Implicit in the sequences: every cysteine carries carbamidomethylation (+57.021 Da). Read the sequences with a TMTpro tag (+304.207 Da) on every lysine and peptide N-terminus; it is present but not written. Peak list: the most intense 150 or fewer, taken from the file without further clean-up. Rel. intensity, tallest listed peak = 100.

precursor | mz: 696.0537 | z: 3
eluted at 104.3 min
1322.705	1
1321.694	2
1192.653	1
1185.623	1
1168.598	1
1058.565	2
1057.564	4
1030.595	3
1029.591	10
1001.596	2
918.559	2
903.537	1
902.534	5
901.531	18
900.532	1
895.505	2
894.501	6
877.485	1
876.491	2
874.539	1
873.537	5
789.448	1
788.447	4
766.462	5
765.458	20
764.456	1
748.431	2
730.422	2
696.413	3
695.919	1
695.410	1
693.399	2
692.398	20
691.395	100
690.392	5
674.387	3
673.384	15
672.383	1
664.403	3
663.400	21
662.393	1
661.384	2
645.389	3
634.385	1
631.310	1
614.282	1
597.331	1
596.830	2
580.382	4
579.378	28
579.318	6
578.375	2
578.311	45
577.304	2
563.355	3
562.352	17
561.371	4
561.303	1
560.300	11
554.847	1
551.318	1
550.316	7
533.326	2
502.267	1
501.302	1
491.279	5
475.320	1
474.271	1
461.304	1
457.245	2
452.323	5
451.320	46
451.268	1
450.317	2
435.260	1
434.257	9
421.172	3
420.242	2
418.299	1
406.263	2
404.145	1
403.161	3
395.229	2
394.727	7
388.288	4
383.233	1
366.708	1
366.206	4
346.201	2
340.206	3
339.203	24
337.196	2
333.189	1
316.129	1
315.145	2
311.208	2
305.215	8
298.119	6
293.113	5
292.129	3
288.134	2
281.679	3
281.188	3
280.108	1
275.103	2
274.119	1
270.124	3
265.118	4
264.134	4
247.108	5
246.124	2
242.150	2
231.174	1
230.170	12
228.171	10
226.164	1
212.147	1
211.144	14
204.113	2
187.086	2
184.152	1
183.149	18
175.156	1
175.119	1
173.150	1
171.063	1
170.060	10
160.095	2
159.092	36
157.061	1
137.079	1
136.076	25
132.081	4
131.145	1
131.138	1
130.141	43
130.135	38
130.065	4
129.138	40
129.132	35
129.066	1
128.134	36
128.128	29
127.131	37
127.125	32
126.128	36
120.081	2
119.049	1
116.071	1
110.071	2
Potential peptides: {"EGSLPLQYEWQK": "firm, 99%"}
PTMs: only the fixed ones
Theoretical neutral mass: 2085.1392 Da
Precursor error: +0.0 ppm
Matched intensity: 87%
Protein match: Coxsackievirus and adenovirus receptor (CXADR, P78310)
Protein positions: 166-177
Species: Homo sapiens
Observed mass: 2085.139 Da
Order not fixed by the main ion series: none
Matched peaks: 691.40: b4, 451.32: y1, 578.31: b3, 130.14: reporter, 129.14: reporter, 130.14: reporter, 127.13: reporter, 159.09: W immonium, 126.13: reporter, 128.13: reporter, 129.13: reporter, 127.13: reporter, 128.13: reporter, 579.38: y2, 136.08: Y immonium, 339.20: internal-PLQ, 663.40: a4, 692.40: b4 iso1, 765.46: y3, 183.15: internal-LP-CO, 901.53: b6, 562.35: y2-NH3, 673.38: b4-H2O, 211.14: internal-LP, 560.30: b3-H2O, 1029.59: b7, 434.26: b1, 305.22: intact tag, 550.32: a3, 298.12: internal-EW-H2O, 579.32: b3 iso1, 894.50: y4, 293.11: internal-YE, 873.54: a6, 902.53: b6 iso1, 491.28: b2, 766.46: y3 iso1, 452.32: y1 iso1, 580.38: y2 iso1, 1057.56: y5, 788.45: b5, 265.12: internal-YE-CO, 561.37: y2-H2O, 264.13: internal-QY-CO, 421.17: internal-QYE, 664.40: a4 iso1, 1030.60: b7 iso1, 340.21: internal-PLQ iso1, 292.13: internal-QY, 563.36: y2-NH3 iso1, 674.39: b4-H2O iso1, 281.68: y2-NH3++, 403.16: internal-QYE-H2O, 275.10: internal-YE-H2O, 160.10: W immonium iso1, 315.15: internal-WQ, 1321.69: b9, 876.49: y4-H2O, 242.15: internal-LQ, 895.51: y4 iso1, 1058.57: y5 iso1, 288.13: internal-EW-CO, 1001.60: a7, 693.40: b4 iso2, 406.26: a1, 748.43: y3-NH3, 631.31: internal-PLQYE, 502.27: internal-PLQY, 874.54: a6 iso1, 131.14: reporter, 184.15: internal-LP-CO iso1, 131.15: reporter, 137.08: Y immonium iso1, 1192.65: b8, 561.30: b3-H2O iso1, 383.23: y3++, 212.15: internal-LP iso1, 789.45: b5 iso1, 551.32: a3 iso1, 1322.71: b9 iso1, 435.26: b1 iso1, 1185.62: y6, 903.54: b6 iso2, 226.16: y1++, 1168.60: y6-NH3, 316.13: internal-EW

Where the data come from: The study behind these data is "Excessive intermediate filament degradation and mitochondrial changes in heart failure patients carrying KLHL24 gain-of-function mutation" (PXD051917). organism=Homo sapiens. Digest: trypsin. MS2 spectra: HCD, acquired on Orbitrap Exploris 480.